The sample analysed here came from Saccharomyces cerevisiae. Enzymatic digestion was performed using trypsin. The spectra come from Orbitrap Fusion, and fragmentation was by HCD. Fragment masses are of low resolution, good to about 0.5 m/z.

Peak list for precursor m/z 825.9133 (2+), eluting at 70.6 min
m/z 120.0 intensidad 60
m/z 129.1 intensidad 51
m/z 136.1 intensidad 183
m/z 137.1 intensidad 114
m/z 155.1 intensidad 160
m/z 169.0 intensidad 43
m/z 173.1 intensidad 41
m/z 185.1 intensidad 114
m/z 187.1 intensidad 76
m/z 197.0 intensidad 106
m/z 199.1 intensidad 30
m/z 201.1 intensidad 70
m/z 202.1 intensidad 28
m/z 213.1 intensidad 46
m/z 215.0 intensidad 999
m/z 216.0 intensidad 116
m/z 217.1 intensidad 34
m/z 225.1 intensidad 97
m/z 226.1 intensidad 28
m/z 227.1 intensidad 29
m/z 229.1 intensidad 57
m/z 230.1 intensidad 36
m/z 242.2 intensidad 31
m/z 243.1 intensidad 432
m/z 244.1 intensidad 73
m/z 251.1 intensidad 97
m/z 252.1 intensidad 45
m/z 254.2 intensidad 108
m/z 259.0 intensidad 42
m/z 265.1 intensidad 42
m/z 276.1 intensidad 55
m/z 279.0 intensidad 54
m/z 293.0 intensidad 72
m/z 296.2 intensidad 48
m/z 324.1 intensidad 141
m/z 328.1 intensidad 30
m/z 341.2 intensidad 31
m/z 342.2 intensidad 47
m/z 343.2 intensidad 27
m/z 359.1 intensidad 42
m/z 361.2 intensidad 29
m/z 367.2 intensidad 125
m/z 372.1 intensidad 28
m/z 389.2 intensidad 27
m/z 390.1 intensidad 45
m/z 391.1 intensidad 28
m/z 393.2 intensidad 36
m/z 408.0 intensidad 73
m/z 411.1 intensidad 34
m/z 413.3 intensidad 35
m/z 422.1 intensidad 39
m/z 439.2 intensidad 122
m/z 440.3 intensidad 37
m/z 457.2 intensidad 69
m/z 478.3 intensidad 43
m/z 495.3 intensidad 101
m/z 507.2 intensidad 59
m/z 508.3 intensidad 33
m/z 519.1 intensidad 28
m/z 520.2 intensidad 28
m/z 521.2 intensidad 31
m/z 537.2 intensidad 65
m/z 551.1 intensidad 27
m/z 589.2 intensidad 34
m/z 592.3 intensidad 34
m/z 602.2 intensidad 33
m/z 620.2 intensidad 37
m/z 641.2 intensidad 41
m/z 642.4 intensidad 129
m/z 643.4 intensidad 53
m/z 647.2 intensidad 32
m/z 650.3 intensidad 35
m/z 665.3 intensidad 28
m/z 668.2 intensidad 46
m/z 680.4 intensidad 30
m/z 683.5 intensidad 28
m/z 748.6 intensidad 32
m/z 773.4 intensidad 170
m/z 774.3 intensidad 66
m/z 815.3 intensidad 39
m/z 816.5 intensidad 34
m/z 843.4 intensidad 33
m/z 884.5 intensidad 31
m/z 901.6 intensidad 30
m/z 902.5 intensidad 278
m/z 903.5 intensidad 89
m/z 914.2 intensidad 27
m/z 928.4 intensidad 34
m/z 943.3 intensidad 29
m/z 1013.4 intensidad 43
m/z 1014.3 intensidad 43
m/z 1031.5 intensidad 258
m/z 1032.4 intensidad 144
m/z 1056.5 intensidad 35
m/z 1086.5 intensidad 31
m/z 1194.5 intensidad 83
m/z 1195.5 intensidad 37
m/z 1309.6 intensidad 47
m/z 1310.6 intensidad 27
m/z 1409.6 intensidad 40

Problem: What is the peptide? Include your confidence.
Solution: EIVDYEEMFQLVK(+8.01)
Certainty: 99%

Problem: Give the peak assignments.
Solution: y1 155.1, y2 254.2, y3 367.2, y4 495.3, y5 642.4, y6 773.4, y7 902.5, y8 1031.5, y9 1194.5, y10 1309.6, b2 243.1, b3 342.2, b4 457.2, b5 620.2, y4-NH3 478.3, y7-H2O 884.5, y8-H2O 1013.4, b2-H2O 225.1, b3-H2O 324.1, b4-H2O 439.2, b5-H2O 602.2, a2 215.0, a5 592.3, imm. F 120.0, imm. Y 136.1, b4-H2O M+1 440.3, y5 M+1 643.4, y6 M+1 774.3, y7 M+1 903.5, y8 M+1 1032.4, y9 M+1 1195.5, y10 M+1 1310.6

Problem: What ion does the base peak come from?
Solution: That's a2 at m/z 215.0, in other words the first 2 residues (EI), charge 1+, minus CO.

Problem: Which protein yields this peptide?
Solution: Thiosulfate sulfurtransferase TUM1 (TUM1, Q08686), residues 161 to 173.